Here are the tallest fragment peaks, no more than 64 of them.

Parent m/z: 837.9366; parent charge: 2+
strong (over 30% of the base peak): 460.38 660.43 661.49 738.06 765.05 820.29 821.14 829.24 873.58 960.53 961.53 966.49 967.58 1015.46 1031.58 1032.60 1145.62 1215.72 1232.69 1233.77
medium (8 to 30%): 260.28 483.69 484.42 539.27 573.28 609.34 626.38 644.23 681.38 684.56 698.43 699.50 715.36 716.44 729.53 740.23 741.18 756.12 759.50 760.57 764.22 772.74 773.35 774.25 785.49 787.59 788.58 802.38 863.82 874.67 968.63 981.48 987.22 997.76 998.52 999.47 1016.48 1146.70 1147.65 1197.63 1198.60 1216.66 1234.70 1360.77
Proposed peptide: VTNQSNASNVSIAEIK
Certainty: firm
Modified residues: none
Elemental formula: C69H119N21O27
Calculated mass: 1673.8584 Da
Bond coverage: 12 of 15
Precursor neutral mass: 1673.859 Da
Order not fixed by the main ion series: S11-I12, A13-E14, I15-K16
Ion assignments: y2 260.28, y4 460.38, y6 660.43, y7 759.50, y8 873.58, y9 960.53, y10 1031.58, y11 1145.62, y12 1232.69, y13 1360.77, y14²⁺ 738.06, y15²⁺ 788.58, b6 644.23, b7 715.36, b8 802.38, b10 1015.46, b12 1215.72, b6-H2O 626.38, b7-NH3 698.43, b10-NH3 998.52, b12-H2O 1197.63, b12-NH3 1198.60, y5 or y11²⁺ 573.28, precursor-H2O²⁺ 829.24, y6 isotope 661.49, y7 isotope 760.57, y8 isotope 874.67, y9 isotope 961.53, b10-NH3 isotope 999.47, b10 isotope 1016.48, y11 isotope 1146.70, b12 isotope 1216.66, y12 isotope 1233.77

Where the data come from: Species in the dataset: Bathymodiolus thermophilus and Bathymodiolus azoricus. Recorded for this sample: material: gill tissue. The protease here was trypsin. Fragment m/z values are accurate only to about 0.5.